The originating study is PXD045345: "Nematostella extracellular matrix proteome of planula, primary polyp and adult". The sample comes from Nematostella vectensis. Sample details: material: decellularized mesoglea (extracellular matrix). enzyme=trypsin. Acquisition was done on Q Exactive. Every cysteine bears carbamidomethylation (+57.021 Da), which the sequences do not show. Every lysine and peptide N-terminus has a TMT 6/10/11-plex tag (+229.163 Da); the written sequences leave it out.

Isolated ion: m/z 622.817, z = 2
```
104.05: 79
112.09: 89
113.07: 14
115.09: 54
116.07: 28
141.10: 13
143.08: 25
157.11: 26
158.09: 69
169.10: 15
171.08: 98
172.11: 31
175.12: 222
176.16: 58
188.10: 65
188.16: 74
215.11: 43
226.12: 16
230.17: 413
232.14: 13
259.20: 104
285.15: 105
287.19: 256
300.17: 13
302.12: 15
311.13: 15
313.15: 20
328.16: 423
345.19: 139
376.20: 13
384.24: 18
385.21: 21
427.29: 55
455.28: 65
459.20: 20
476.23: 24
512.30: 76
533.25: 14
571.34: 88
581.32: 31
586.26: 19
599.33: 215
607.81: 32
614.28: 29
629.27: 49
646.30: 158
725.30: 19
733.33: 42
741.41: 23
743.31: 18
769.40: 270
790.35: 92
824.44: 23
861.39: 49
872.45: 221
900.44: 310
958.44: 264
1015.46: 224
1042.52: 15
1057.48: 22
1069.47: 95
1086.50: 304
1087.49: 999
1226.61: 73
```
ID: GPAGSP(+15.99)GMP(+15.99)GR
Certainty: 90%
Modified residues: oxidation on P6 and oxidation on P9; Intensity explained: 64%; Precursor neutral mass: 1243.619 Da; Order not fixed by the main ion series: none
Interpreted peaks: 104.05 is imm(M) | 112.09 is imm(R-NH3) | 141.10 is int(PA-CO) | 143.08 is int(P(+15.99)G-CO) | 157.11 is y1-H2O | 158.09 is y1-NH3 | 169.10 is int(PA) | 171.08 is int(P(+15.99)G) | 175.12 is y1 | 215.11 is y2-NH3 | 226.12 is int(PAG) | 230.17 is tag ion | 232.14 is y2 | 259.20 is a1 | 287.19 is b1 | 302.12 is int(P(+15.99)GM) | 313.15 is int(PAGS) | 328.16 is y3-NH3 | 345.19 is y3 | 384.24 is b2 | 427.29 is a3 | 455.28 is b3 | 459.20 is y4-NH3 | 476.23 is y4 | 512.30 is b4 | 533.25 is y5 | 571.34 is a5 | 581.32 is b5-H2O | 599.33 is b5 | 629.27 is y6-NH3 | 646.30 is y6 | 733.33 is y7 | 741.41 is a7 | 769.40 is b7 | 790.35 is y8 | 861.39 is y9 | 872.45 is a8 | 900.44 is b8 | 958.44 is y10